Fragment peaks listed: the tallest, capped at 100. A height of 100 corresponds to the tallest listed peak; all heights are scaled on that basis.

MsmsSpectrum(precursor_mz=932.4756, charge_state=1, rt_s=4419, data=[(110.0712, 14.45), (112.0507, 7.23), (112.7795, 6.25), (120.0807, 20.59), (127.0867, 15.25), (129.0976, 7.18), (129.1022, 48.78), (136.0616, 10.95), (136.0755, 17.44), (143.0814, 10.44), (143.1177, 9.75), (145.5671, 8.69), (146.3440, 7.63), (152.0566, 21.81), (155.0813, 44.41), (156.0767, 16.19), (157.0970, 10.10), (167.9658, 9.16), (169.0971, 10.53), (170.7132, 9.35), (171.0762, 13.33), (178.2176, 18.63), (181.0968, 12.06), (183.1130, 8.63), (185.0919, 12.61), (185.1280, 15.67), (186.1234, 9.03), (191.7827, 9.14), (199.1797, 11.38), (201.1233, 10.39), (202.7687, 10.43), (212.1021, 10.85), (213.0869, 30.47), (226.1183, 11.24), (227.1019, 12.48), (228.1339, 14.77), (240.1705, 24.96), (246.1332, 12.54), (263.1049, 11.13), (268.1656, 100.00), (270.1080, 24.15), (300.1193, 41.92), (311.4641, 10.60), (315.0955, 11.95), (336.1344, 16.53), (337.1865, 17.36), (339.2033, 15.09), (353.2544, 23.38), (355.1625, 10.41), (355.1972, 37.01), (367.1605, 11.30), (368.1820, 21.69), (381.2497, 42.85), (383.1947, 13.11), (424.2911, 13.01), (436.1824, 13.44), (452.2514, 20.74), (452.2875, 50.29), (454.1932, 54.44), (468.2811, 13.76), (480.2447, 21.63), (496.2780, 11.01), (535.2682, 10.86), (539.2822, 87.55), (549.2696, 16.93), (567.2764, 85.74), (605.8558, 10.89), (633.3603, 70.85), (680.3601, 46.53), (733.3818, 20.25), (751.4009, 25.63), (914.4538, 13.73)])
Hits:
  SPDPGILAY, near certain
Calculated mass: 931.4651 Da | Mass error: +3.5 ppm | Bond coverage: 6 of 8 | Precursor neutral mass: 931.468 Da
What each peak is:
m/z 268.1656: int(PGI)
m/z 539.2822: a6
m/z 567.2764: b6
m/z 633.3603: y6
m/z 454.1932: b5
m/z 452.2875: int(PGILA)
m/z 680.3601: b7
m/z 381.2497: int(PGIL)
m/z 300.1193: b3
m/z 751.4009: b8
m/z 270.1080: int(DPG)
m/z 480.2447: int(PDPGI)
m/z 733.3818: b8-18
m/z 136.0755: Y immonium
m/z 549.2696: b6-18
m/z 914.4538: precursor-18
m/z 436.1824: b5-18
m/z 383.1947: int(DPGI)
m/z 185.0919: b2
m/z 367.1605: int(PDPG)
m/z 157.0970: a2

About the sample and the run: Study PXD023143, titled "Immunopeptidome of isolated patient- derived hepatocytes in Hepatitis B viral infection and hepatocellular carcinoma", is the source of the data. Taxonomy: Homo sapiens. The sample: extract: HLA-I bound peptides (immunoprecipitation). These peptides were analyzed without prior protease digestion. The instrument was Orbitrap Fusion Lumos, and the fragmentation method was HCD.